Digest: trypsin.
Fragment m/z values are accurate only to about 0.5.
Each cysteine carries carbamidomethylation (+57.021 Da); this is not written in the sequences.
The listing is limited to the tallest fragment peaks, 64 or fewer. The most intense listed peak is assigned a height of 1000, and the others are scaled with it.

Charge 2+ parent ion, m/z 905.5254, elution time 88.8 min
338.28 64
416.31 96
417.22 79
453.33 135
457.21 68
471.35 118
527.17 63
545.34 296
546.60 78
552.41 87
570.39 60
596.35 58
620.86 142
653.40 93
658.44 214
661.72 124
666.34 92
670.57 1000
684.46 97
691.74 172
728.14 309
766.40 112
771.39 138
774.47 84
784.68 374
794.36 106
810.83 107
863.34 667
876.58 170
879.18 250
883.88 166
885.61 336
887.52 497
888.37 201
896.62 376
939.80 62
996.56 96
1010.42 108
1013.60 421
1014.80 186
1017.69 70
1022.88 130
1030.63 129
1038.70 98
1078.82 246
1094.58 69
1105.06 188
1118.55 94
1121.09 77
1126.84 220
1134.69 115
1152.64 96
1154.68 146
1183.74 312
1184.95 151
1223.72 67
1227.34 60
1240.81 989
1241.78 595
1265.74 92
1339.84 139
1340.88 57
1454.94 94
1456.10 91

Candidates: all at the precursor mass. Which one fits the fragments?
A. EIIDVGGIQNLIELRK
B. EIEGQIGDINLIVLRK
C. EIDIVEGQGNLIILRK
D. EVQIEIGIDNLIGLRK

Select A (EIIDVGGIQNLIELRK).

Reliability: 99%
Peak identities: 338.28 = b3-H2O+; 416.31 = y3+; 453.33 = b4-H2O+; 471.35 = b4+; 545.34 = y4+; 552.41 = b5-H2O+; 570.39 = b5+; 620.86 = y11++; 658.44 = y5+; 666.34 = b7-H2O+; 670.57 = y12++; 684.46 = b7+; 728.14 = y13++; 771.39 = y6+; 784.68 = y14++; 885.61 = y7+; 896.62 = precursor-H2O++; 1013.60 = y8+; 1014.80 = y8+ M+1; 1126.84 = y9+; 1134.69 = b11-H2O+; 1152.64 = b11+; 1183.74 = y10+; 1223.72 = y11-NH3+; 1240.81 = y11+; 1241.78 = y11+ M+1; 1265.74 = b12+; 1339.84 = y12+; 1340.88 = y12+ M+1; 1454.94 = y13+; 1456.10 = y13+ M+1